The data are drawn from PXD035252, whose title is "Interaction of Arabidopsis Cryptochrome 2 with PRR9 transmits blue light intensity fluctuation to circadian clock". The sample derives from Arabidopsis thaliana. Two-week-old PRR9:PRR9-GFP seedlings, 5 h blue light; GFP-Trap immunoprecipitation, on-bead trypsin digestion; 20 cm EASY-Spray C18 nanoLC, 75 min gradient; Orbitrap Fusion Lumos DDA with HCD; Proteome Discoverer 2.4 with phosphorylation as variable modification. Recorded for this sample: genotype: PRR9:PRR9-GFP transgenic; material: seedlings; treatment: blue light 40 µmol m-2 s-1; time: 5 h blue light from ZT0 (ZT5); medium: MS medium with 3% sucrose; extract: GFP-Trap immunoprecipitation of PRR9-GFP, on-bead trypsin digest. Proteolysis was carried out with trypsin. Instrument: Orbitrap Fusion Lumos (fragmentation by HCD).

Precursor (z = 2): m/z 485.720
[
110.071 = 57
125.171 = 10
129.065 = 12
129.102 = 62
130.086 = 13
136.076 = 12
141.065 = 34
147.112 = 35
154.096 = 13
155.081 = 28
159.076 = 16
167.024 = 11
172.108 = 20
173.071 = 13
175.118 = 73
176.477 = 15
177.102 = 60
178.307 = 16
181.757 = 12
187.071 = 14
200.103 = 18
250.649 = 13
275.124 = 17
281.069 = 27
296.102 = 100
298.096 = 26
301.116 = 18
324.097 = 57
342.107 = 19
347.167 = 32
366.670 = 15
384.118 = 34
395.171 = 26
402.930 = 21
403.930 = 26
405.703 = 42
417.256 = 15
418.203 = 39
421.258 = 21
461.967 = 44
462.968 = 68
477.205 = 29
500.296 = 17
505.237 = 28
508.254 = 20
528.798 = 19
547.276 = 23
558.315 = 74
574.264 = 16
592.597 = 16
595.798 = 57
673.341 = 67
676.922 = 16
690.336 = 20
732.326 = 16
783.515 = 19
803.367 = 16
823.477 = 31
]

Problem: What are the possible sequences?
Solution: C(+57.02)HDHFVR
Match probability: 0.98

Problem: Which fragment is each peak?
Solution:
110.071 → imm. H
175.118 → y1+
298.096 → b2+
405.703 → y6++
421.258 → y3+
477.205 → p-NH3++
558.315 → y4+
673.341 → y5+

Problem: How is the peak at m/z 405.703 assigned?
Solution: m/z 405.703 represents y6++, namely the last 6 residues (HDHFVR), charge 2+.

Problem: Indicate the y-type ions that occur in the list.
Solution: y1, y3, y4, y5 and y6.

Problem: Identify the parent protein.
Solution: Annexin D4 (ANN4, Q9ZVJ6), residues 61 to 67; it is shared, with other genes numbering 3.

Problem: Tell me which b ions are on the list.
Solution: b2.